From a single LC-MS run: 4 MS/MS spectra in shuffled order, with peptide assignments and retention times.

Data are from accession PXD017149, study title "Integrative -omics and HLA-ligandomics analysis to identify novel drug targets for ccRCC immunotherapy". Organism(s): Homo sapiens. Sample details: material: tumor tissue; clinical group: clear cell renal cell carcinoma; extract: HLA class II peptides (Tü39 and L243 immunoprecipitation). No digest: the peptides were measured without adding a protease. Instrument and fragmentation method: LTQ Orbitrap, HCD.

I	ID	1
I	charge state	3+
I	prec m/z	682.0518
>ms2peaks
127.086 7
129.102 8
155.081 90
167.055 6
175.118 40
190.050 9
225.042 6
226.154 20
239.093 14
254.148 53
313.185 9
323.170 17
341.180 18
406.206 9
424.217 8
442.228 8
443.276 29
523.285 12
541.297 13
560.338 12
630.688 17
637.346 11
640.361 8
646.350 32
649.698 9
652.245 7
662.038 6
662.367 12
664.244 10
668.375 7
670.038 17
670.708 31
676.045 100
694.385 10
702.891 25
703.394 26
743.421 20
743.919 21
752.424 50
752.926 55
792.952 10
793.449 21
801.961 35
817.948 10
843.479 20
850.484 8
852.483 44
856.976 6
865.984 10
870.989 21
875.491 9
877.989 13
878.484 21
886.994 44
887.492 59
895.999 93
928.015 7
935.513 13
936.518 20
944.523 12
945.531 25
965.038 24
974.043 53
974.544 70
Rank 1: PGVSTVVLGAYDLRRRER
Chance of being right: 99%
Peak assignments:
127.086 → a2+
155.081 → b2+
175.118 → y1+
226.154 → a3+
254.148 → b3+
313.185 → a4+
323.170 → b4-H2O+
341.180 → b4+
424.217 → b5-H2O+
442.228 → b5+
443.276 → y6++
523.285 → b6-H2O+
541.297 → b6+
630.688 → y16+++
637.346 → y10-H2O++
640.361 → b7+
646.350 → y10++
649.698 → y17+++
676.045 → prec-H2O+++
694.385 → y11-NH3++
702.891 → y11++
703.394 → y11++ M+1
743.421 → y12-H2O++
743.919 → y12-NH3++
752.424 → y12++
752.926 → y12++ M+1
793.449 → y13-NH3++
801.961 → y13++
843.479 → y14-H2O++
852.483 → y14++
870.989 → b16++
886.994 → y15-H2O++
887.492 → y15-NH3++
895.999 → y15++
935.513 → b17++
945.531 → y16++
965.038 → y17-H2O++
974.043 → y17++
974.544 → y17++ M+1
RT: 49.2 min

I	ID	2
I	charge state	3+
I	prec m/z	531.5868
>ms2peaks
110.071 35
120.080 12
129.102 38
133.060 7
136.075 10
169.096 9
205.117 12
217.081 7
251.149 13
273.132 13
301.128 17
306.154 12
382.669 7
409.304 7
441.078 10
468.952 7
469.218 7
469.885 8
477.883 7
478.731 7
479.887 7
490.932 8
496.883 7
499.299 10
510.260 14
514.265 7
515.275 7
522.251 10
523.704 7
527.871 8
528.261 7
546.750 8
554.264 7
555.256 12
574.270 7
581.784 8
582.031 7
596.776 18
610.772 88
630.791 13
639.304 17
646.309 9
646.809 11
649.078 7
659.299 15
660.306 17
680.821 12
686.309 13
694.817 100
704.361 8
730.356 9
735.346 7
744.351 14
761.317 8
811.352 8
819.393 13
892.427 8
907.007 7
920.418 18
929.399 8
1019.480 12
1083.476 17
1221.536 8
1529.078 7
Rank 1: APHYYEQTRGGQVS
Chance of being right: 99%
Peak assignments:
110.071 → imm(H)
136.075 → imm(Y)
169.096 → b2+
205.117 → y2+
306.154 → b3+
469.218 → b4+
630.791 → b11++
686.309 → b12-NH3++
694.817 → b12++
704.361 → y7+
735.346 → b13-H2O++
744.351 → b13++
761.317 → b6+
RT: 23.8 min

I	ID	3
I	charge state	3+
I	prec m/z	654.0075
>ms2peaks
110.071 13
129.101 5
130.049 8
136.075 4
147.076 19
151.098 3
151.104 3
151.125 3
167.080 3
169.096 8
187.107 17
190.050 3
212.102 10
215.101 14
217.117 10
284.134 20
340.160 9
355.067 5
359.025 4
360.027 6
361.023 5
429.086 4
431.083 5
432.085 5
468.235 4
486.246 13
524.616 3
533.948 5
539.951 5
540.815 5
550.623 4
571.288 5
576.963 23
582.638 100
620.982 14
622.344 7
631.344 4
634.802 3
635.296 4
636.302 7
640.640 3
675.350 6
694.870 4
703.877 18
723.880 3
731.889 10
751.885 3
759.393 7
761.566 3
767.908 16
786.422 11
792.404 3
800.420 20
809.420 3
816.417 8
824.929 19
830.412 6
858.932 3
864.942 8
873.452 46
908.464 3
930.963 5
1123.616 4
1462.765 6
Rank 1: VDPNQYYKIRSQAIHQ
Chance of being right: 99%
Peak assignments:
110.071 → imm(H)
130.049 → y1-NH3+
136.075 → imm(Y)
147.076 → y1+
187.107 → a2+
215.101 → b2+
284.134 → y2+
340.160 → int. PNQ
540.815 → y9++
582.638 → y14+++
620.982 → y15+++
622.344 → y10++
694.870 → y11-H2O++
703.877 → y11++
759.393 → y12-NH3++
767.908 → y12++
816.417 → y13-NH3++
824.929 → y13++
864.942 → y14-NH3++
873.452 → y14++
930.963 → y15++
RT: 42.4 min

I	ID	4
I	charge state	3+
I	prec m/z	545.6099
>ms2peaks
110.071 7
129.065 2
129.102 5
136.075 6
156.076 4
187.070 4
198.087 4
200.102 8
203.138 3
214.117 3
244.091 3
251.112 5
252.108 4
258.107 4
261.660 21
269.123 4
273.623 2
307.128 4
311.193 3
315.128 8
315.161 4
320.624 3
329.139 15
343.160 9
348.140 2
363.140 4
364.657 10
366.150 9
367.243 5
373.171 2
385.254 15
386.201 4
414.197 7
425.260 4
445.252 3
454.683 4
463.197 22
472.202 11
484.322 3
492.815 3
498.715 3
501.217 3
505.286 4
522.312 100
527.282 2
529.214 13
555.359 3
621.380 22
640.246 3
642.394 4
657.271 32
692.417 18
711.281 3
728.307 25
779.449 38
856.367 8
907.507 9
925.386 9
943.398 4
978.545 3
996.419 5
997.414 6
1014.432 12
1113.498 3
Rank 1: HNNYQAQSAVPLRH
Chance of being right: 99%
Peak assignments:
110.071 → imm(H)
136.075 → imm(Y)
156.076 → y1+
200.102 → int. QA
252.108 → b2+
261.660 → y4++
311.193 → y5++
320.624 → b5-NH3++
329.139 → b5++
348.140 → b3-H2O+
364.657 → b6++
366.150 → b3+
367.243 → int. PLR
386.201 → int. QSAV
425.260 → y3+
445.252 → y8-H2O++
463.197 → b8-H2O++
472.202 → b8++
498.715 → b9-H2O++
501.217 → a4+
505.286 → y4-NH3+
522.312 → y4+
529.214 → b4+
621.380 → y5+
640.246 → b5-NH3+
657.271 → b5+
692.417 → y6+
711.281 → b6-NH3+
728.307 → b6+
779.449 → y7+
856.367 → b7+
907.507 → y8+
925.386 → b8-H2O+
943.398 → b8+
978.545 → y9+
996.419 → b9-H2O+
997.414 → b9-NH3+
1014.432 → b9+
1113.498 → b10+
RT: 26.1 min